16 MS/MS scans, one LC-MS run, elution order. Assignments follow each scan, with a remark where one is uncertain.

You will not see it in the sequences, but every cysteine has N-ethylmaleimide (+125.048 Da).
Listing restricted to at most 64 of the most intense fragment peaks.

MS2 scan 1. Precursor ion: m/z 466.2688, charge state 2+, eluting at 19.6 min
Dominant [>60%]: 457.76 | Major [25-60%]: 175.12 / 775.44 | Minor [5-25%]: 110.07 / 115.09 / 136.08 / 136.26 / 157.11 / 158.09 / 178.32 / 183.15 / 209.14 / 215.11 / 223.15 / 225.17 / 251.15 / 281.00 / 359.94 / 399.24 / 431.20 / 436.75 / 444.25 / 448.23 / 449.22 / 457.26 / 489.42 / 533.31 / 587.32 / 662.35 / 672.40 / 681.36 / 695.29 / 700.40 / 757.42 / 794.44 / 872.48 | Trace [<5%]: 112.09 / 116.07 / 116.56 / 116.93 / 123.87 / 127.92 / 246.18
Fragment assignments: y1 = 175.12, y5 = 533.31, y6 = 662.35, y7 = 775.44, b3 = 399.24, b5 = 587.32, b6 = 700.40, b7 = 757.42, y1-18 = 157.11, y1-17 = 158.09, y2-17 = 215.11, a6 = 672.40, parent-18^2 = 457.26, parent-17^2 = 457.76, imm. R-17 = 112.09
Candidate sequences: {"RIESTLGR": "highly likely"}
Backbone bonds with an ion: 6 of 7

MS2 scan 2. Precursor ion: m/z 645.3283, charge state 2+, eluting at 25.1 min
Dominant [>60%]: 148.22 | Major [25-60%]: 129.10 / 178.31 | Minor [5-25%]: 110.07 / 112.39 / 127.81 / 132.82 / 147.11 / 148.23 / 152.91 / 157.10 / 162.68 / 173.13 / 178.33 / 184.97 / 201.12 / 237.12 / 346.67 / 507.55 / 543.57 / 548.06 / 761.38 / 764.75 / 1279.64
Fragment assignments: none made
Candidate sequences: no confident match

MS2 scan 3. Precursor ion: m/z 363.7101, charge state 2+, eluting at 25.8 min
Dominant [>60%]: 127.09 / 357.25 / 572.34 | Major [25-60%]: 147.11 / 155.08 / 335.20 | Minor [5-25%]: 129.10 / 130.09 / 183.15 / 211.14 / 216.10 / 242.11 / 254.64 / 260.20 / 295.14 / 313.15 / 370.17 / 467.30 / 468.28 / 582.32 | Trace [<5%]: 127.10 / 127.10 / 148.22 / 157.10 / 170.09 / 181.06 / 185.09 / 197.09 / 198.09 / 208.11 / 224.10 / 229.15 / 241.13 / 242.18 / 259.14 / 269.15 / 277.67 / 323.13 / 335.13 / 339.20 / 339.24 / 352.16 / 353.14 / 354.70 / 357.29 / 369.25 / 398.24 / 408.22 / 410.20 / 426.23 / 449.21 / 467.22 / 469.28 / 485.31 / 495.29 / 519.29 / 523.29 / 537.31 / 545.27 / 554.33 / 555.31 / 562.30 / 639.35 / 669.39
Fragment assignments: y1 = 147.11, y2 = 260.20, y3 = 357.25, y6 = 572.34, y7 = 669.39, y7^2 = 335.20, b2 = 155.08, b5 = 370.17, b6 = 467.22, y1-18 = 129.10, y1-17 = 130.09, y2-18 = 242.18, y3-18 = 339.24, y6-18 = 554.33, y6-17 = 555.31, y6-18^2 = 277.67, b5-18 = 352.16, b6-18 = 449.21, b7-18 = 562.30, a2 = 127.09, parent-18^2 = 354.70, internal SP-28 = 157.10, internal PL-28 = 183.15, internal SP = 185.09, internal GAS-18 = 198.09, internal PL = 211.14, internal GAS = 216.10, internal PGAS = 313.15, internal PGASP = 410.20, internal PGASPL = 523.29
Candidate sequences: {"GPGASPLK": "more likely than not"}

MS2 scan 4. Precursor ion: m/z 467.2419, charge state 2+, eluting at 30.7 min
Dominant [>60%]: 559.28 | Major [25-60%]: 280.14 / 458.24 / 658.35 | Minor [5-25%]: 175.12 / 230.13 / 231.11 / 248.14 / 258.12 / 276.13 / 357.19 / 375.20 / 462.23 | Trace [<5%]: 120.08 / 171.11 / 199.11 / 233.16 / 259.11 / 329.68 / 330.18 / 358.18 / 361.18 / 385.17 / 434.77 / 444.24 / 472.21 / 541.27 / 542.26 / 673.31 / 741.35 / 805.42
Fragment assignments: none made
Candidate sequences: not identified

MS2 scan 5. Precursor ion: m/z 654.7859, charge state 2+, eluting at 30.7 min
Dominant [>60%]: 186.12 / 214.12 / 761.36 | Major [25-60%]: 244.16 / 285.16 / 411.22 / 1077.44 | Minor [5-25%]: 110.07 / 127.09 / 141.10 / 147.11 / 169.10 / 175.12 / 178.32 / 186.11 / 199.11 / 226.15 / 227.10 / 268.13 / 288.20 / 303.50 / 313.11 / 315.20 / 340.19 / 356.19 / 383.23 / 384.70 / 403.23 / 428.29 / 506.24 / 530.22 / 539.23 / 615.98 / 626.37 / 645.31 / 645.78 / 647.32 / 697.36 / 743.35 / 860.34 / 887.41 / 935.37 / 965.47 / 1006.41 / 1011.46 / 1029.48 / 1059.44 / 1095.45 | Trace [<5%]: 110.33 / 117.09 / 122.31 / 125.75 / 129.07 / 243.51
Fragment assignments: none made
Candidate sequences: unidentified

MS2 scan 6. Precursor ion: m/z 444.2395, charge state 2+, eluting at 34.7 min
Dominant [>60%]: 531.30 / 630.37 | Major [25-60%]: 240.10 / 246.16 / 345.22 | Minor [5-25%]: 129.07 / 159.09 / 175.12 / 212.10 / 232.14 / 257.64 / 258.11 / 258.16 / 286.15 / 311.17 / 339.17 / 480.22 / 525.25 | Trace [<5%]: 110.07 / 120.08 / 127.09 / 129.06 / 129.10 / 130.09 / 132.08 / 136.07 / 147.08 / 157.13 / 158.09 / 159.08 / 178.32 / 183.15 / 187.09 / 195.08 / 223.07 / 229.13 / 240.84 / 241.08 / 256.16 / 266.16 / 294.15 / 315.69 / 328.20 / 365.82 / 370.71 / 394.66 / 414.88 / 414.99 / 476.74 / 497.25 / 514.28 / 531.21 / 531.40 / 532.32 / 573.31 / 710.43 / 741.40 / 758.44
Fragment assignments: y1 = 175.12, y2 = 246.16, y3 = 345.22, y4 = 531.30, y4^2 = 266.16, y5 = 630.37, y5^2 = 315.69, b2 = 258.11, y1-17 = 158.09, y2-17 = 229.13, y3-17 = 328.20, y4-17 = 514.28, y4-17^2 = 257.64, y6-17 = 741.40, b2-18 = 240.10, b2-17 = 241.08, b3-18 = 339.17, b4-18 = 525.25, internal VW-28 = 258.16, internal VW = 286.15, imm. W = 159.09
Candidate sequences: {"EQVWVAR": "highly likely"}
Backbone bonds with an ion: 5 of 6

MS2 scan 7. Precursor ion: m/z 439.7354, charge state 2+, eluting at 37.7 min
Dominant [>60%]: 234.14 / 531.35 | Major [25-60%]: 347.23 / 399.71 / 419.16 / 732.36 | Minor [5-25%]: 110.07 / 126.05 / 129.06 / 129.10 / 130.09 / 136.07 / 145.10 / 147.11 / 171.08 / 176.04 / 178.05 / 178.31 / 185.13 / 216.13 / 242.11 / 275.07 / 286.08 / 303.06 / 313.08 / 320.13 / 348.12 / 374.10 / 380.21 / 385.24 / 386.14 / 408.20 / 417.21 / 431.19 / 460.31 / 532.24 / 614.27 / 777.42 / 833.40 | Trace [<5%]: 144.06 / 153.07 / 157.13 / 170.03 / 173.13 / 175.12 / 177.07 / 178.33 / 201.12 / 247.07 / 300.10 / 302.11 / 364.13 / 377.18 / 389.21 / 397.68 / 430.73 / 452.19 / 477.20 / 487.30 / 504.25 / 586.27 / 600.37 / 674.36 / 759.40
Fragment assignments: y1 = 147.11, y2 = 234.14, y3 = 347.23, y4 = 460.31, y5 = 531.35, b3 = 348.12, b4 = 419.16, b5 = 532.24, b7 = 732.36, y1-18 = 129.10, y1-17 = 130.09, y2-18 = 216.13, a3 = 320.13, a5 = 504.25, parent-18^2 = 430.73, internal AL-28 = 157.13, internal LS-28 = 173.13, internal AL = 185.13, internal LS = 201.12, internal ALLS = 385.24
Candidate sequences: {"[Acetyl]-M[Oxidation]SAALLSK": "more likely than not"}

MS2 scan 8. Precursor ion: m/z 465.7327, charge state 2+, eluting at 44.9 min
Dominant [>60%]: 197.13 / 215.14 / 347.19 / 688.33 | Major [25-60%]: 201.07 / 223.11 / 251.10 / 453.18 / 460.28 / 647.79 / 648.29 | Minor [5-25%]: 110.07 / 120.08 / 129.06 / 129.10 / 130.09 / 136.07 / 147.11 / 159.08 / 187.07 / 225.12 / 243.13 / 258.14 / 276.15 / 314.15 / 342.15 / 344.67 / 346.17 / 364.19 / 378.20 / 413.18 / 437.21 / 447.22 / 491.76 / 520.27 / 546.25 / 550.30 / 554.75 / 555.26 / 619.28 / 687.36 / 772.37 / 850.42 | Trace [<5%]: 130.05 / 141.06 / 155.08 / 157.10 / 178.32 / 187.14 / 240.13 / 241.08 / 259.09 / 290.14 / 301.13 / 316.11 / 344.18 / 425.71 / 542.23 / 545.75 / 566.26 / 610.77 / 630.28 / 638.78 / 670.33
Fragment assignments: y1 = 147.11, y2 = 276.15, y3 = 347.19, y4 = 460.28, y5 = 688.33, y5^2 = 344.67, b2 = 243.13, y1-18 = 129.10, y1-17 = 130.09, y2-18 = 258.14, b2-18 = 225.12, b3-18 = 453.18, b4-18 = 566.26, a2 = 215.14, internal IC-28 = 314.15, internal IC = 342.15, internal CLA = 413.18, internal CLAE = 542.23
Candidate sequences: {"EICLAEK": "highly likely"}
Backbone bonds with an ion: 5 of 6

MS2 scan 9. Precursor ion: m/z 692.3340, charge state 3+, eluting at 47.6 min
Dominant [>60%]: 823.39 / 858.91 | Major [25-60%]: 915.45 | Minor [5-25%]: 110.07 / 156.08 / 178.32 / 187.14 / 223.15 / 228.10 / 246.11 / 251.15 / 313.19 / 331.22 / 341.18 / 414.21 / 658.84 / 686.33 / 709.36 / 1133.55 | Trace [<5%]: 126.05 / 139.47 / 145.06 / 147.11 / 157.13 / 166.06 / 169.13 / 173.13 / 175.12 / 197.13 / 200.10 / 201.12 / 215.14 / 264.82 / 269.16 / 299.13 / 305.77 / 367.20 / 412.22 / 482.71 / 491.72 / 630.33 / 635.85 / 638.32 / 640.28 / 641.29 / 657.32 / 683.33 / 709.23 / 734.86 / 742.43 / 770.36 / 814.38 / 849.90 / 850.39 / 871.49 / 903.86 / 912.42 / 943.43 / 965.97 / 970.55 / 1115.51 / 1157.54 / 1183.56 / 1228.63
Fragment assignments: none made
Candidate sequences: not identified

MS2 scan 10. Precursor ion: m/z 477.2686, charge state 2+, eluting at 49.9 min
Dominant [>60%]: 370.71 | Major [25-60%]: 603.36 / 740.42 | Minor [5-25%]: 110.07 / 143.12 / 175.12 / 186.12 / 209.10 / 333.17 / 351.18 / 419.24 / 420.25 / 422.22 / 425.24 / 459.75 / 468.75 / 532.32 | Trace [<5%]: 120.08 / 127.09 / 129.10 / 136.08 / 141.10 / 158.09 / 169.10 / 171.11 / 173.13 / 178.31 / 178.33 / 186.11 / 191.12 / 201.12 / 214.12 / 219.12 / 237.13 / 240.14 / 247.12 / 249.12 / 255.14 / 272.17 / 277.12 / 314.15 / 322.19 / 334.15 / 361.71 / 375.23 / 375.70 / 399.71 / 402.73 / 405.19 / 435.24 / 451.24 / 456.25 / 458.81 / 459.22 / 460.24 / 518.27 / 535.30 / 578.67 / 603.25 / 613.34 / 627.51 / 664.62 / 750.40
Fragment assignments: none made
Candidate sequences: no peptide assigned

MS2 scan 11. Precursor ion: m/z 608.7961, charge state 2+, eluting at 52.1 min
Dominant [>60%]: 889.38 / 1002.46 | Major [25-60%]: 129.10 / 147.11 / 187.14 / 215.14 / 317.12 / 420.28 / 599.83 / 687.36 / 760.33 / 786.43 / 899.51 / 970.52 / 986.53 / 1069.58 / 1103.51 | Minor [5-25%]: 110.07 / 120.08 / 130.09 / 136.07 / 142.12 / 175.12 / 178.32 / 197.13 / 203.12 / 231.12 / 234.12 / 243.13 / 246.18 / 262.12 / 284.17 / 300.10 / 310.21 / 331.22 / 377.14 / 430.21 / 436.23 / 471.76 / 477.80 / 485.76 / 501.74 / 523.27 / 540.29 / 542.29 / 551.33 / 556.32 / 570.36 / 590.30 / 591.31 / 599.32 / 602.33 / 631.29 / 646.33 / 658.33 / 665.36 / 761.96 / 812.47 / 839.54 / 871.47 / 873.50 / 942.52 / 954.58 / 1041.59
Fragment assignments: y1 = 175.12, y4 = 631.29, y5 = 760.33, y6 = 889.38, y7 = 1002.46, y7^2 = 501.74, y8 = 1103.51, b2 = 215.14, b2-18 = 197.13, b3-18 = 310.21, a2 = 187.14
Candidate sequences: {"LTIEEECVR": "highly likely"}
Backbone bonds with an ion: 6 of 8

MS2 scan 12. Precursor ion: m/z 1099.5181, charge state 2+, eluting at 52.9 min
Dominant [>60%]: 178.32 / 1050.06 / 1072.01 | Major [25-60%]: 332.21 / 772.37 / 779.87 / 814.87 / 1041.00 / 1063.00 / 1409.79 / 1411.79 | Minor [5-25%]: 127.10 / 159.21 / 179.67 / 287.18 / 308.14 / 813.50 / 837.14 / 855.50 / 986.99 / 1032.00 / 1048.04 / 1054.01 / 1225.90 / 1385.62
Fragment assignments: none made
Candidate sequences: no reliable match

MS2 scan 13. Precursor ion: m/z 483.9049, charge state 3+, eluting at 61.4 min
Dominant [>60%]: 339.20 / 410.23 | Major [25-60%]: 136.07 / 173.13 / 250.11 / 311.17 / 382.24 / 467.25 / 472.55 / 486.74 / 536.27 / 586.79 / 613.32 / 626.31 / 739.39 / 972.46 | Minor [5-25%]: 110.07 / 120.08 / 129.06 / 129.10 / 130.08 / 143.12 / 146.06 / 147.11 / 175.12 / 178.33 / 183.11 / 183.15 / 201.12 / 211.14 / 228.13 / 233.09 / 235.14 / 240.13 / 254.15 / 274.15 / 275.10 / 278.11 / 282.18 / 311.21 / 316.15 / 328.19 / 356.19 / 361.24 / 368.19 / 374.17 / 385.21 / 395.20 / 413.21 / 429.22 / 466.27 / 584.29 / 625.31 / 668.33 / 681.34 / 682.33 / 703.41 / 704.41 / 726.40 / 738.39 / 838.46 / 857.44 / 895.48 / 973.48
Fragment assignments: none made
Candidate sequences: no confident match

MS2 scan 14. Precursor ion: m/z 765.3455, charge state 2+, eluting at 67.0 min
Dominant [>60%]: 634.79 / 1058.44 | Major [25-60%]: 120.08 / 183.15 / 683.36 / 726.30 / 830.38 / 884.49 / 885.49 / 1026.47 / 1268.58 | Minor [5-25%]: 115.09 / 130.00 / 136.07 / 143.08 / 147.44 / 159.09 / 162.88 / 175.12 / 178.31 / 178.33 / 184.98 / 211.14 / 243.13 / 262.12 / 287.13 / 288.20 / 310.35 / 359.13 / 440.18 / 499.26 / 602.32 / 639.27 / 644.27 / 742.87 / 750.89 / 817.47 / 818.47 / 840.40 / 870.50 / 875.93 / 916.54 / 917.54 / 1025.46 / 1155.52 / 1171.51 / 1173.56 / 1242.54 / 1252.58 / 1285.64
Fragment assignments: y1 = 175.12, y6 = 602.32, y7 = 830.38, y8 = 1058.44, y10 = 1268.58, y10^2 = 634.79, b2 = 262.12, imm. F = 120.08
Candidate sequences: {"FNPICCPATASR": "almost certain"}
Backbone bonds with an ion: 5 of 11

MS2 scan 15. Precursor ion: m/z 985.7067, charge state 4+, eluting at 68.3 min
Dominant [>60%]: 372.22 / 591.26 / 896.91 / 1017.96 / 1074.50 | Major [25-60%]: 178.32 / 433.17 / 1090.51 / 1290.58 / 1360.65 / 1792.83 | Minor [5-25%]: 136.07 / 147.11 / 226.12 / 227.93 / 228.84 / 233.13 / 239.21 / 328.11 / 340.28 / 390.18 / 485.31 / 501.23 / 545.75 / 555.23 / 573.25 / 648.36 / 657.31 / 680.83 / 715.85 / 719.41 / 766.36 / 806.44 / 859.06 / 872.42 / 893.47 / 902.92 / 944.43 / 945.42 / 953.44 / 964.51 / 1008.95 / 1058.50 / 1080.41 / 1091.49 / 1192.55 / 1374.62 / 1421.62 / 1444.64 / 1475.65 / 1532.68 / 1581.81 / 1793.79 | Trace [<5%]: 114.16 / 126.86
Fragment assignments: none made
Candidate sequences: no peptide assigned

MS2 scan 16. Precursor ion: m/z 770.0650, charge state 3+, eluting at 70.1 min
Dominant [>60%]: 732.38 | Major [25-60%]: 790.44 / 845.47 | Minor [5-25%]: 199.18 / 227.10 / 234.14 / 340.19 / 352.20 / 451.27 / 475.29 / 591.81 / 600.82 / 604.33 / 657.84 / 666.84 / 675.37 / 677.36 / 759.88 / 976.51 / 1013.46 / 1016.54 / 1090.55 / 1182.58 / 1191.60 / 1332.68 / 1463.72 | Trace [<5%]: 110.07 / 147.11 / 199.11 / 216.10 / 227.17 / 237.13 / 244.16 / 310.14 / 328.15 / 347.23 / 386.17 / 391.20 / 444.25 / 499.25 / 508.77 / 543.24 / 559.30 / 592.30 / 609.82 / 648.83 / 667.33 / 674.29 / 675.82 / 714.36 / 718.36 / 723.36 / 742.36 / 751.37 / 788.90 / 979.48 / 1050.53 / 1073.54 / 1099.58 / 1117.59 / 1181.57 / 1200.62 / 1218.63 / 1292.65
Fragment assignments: none made
Candidate sequences: no confident match

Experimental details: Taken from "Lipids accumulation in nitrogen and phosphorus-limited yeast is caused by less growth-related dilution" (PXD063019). The study's record names Yarrowia lipolytica and Rhodotorula toruloides. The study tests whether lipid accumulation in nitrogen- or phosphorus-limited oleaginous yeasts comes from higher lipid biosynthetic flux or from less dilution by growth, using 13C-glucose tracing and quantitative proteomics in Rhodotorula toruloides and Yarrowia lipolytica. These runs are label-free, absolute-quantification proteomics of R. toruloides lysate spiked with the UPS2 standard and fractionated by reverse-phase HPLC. The sample: strain: IFO0880; material: cells; method: label-free data-dependent acquisition, Orbitrap Fusion Lumos. Digestion protease: trypsin. Frag. method: HCD.